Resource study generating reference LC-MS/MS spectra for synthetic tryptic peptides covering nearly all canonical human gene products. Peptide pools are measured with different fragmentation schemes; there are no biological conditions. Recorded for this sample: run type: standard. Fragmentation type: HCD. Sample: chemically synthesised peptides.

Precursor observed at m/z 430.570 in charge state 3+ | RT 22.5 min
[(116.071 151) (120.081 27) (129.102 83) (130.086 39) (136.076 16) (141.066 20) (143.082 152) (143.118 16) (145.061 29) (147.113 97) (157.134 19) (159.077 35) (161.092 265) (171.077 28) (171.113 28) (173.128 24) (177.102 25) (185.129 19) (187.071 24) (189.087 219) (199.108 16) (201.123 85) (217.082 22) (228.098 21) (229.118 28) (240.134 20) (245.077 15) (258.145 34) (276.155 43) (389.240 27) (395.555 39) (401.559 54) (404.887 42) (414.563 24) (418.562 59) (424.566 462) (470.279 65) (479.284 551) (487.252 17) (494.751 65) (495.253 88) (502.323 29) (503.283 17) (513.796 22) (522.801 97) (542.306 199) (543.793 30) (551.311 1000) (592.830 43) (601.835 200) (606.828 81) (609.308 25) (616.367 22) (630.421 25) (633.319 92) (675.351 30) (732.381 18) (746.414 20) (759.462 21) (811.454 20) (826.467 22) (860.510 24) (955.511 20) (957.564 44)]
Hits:
  STGSPTEKLIEK	99%
Mods: none
Elemental formula: C55H96N14O21
Theoretical neutral mass: 1288.6874 Da
Backbone bonds with an ion: 11 of 11
Observed mass: 1288.688 Da
Order not fixed by the main ion series: none
Identified fragments:
[(116.071 151)[n/a] (120.081 27)[n/a] (129.102 83)[y_1-H2O] (130.086 39)[y_1-NH3] (136.076 16)[n/a] (141.066 20)[TG-H2O internal] (143.082 152)[n/a] (143.118 16)[n/a] (145.061 29)[GS internal] (147.113 97)[y_1] (157.134 19)[n/a] (159.077 35)[TG internal] (161.092 265)[a_2] (171.077 28)[b_2-H2O] (171.113 28)[PT-CO internal] (173.128 24)[n/a] (177.102 25)[n/a] (185.129 19)[n/a] (187.071 24)[n/a] (189.087 219)[b_2] (199.108 16)[PT internal] (201.123 85)[n/a] (217.082 22)[n/a] (228.098 21)[b_3-H2O] (229.118 28)[n/a] (240.134 20)[n/a] (245.077 15)[n/a] (258.145 34)[y_2-H2O] (276.155 43)[y_2] (389.240 27)[y_3] (395.555 39)[n/a] (401.559 54)[y_11^3] (404.887 42)[n/a] (414.563 24)[n/a] (418.562 59)[n/a] (424.566 462)[precursor-H2O^3] (470.279 65)[y_8-H2O^2] (479.284 551)[y_8^2] (487.252 17)[n/a] (494.751 65)[n/a] (495.253 88)[n/a] (502.323 29)[y_4] (503.283 17)[n/a] (513.796 22)[y_9-H2O^2] (522.801 97)[y_9^2] (542.306 199)[y_10-H2O^2] (543.793 30)[n/a] (551.311 1000)[y_10^2] (592.830 43)[y_11-H2O^2] (601.835 200)[y_11^2] (606.828 81)[n/a] (609.308 25)[n/a] (616.367 22)[n/a] (630.421 25)[y_5] (633.319 92)[n/a] (675.351 30)[n/a] (732.381 18)[n/a] (746.414 20)[n/a] (759.462 21)[y_6] (811.454 20)[n/a] (826.467 22)[n/a] (860.510 24)[y_7] (955.511 20)[n/a] (957.564 44)[y_8]]